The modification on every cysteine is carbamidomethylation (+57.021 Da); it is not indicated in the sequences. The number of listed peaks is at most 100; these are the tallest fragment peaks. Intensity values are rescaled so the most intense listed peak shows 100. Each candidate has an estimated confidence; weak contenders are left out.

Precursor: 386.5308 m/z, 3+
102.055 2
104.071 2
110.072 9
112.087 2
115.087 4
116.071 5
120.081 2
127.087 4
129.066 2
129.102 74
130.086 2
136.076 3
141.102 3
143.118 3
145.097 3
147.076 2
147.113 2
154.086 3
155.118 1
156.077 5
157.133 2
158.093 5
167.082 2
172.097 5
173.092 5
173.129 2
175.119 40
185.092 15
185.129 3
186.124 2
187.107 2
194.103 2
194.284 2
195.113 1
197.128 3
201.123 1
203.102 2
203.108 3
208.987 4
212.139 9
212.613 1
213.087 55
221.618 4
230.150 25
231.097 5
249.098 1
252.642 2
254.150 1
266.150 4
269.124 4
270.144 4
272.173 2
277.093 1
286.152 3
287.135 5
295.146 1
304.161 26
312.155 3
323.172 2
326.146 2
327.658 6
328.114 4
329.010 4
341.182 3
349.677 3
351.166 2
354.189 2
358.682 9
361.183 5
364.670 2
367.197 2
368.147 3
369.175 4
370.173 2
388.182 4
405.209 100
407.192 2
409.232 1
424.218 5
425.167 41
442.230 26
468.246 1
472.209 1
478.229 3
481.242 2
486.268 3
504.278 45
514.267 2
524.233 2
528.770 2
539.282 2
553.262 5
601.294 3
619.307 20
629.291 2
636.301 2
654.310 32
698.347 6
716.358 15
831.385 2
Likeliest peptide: TKPDPDVTER, 99%
Mods: none; Molecular formula: C48H80N14O19; Backbone bonds with an ion: 9 of 9; Protein: Hemopexin (HPX, P02790); Position in protein: 40-49; Protein's organism: Homo sapiens; Order taken from the database: none
Explained peaks: 175.119 y1, 304.161 y2, 405.209 y3, 203.108 y3²⁺, 504.278 y4, 252.642 y4²⁺, 619.307 y5, 716.358 y6, 358.682 y6²⁺, 831.385 y7, 528.770 y9²⁺, 230.150 b2, 442.230 b4, 221.618 b4²⁺, 539.282 b5, 270.144 b5²⁺, 654.310 b6, 327.658 b6²⁺, 158.093 y1-NH3, 286.152 y2-H2O, 287.135 y2-NH3, 388.182 y3-NH3, 194.103 y3-H2O²⁺, 486.268 y4-H2O, 601.294 y5-H2O, 698.347 y6-H2O, 349.677 y6-H2O²⁺, 407.192 y7-H2O²⁺, 212.139 b2-H2O, 424.218 b4-H2O, 212.613 b4-H2O²⁺, 636.301 b6-H2O, 173.129 int VT-CO, 185.092 int PD-CO, 201.123 int VT, 203.102 int TE-CO, 213.087 int PD, 231.097 int TE, 312.155 int PDV, 328.114 int DPD, 341.182 int KPD, 425.167 int PDPD, 524.233 int PDPDV, 102.055 E immonium, 112.087 R-NH3 immonium

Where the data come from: Organism: Homo sapiens. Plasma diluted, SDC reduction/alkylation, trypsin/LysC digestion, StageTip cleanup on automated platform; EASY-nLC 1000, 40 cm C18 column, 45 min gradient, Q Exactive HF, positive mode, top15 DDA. The sample: material: blood plasma. Fragmentation was carried out by HCD.